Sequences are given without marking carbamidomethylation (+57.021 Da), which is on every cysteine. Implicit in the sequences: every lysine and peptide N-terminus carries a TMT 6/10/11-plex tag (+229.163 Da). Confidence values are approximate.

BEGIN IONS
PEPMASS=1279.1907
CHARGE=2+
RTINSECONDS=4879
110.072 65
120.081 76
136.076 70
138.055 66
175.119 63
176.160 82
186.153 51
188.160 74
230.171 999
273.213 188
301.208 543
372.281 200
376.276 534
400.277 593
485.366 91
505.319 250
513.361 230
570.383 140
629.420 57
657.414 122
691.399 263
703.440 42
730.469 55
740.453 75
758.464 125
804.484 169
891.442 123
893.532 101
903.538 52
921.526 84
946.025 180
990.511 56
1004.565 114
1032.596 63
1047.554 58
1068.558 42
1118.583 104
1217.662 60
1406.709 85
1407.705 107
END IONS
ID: AVIGSTYM(ox)LTQDEVLWEK (confidence 99%)
PTMs: oxidation on M8
Precursor error: +4.6 ppm
Matched intensity: 79%
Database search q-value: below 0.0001
Protein match: Major vault protein (Mvp, Q9EQK5)
Location: 400-417
Organism: Mus musculus
Explained peaks:
y1 +K 376.276
y2 +E 505.319
y3 +W 691.399
y4 +L 804.484
y6 +EV 1032.596
b1 +A 301.208
b2 +V 400.277
b3 +I 513.361
b4 +G 570.383
b5 +S 657.414
b6 +T 758.464
b7 +Y 921.526
b8 +M(ox) 1068.558
b6-H2O 740.453
b8-CH4SO 1004.565
a1 273.213
a2 372.281
a3 485.366
a5 629.420
a6 730.469
a7 893.532
imm Y 136.076
cleaved tag 230.171

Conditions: The sample analysed here came from Mus musculus. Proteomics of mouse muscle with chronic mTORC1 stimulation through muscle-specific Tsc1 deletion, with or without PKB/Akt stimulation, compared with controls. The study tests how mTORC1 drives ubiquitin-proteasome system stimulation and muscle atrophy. Conditions of this sample: material: skeletal muscle. The protein sample was treated with trypsin for digestion. Measurements were performed with Q Exactive HF as the instrument.